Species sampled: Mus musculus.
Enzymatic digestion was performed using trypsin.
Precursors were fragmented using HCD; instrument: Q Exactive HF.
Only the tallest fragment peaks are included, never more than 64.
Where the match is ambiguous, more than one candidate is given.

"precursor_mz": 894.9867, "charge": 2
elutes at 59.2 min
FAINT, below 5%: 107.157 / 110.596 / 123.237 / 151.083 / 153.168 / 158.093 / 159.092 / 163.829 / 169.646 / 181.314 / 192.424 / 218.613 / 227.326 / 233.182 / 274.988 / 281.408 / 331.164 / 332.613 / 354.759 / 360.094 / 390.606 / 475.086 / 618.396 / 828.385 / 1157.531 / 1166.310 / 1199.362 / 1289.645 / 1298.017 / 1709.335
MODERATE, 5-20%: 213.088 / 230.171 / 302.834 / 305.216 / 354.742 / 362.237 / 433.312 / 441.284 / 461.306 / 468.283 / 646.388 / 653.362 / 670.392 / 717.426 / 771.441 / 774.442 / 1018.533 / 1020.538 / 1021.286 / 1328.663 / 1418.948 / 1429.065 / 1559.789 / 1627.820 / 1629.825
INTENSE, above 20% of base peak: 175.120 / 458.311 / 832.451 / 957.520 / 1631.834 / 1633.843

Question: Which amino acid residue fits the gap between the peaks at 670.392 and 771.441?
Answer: The spacing comes out at 101.049. That corresponds to threonine (T), residue mass 101.048.

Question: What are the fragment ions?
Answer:
158.09 → y1-NH3
159.09 → Imm-W
175.12 → y1
213.09 → PD internal
305.22 → tag ion
362.24 → b1
433.31 → a2
441.28 → y4-NH3
458.31 → y4
461.31 → b2
618.40 → a4
646.39 → b4
653.36 → y6-NH3
670.39 → y6
717.43 → b5
771.44 → y7
832.45 → b6
957.52 → y8
1018.53 → b7
1328.66 → y12

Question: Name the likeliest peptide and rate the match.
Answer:
- [TMTpro]-GVGQADWTPDLGLR (99%)

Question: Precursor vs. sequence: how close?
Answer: That is an error of +5.5 ppm, since the calculated m/z is 894.9818.

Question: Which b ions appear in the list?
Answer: b1, b2, b4, b5, b6 and b7.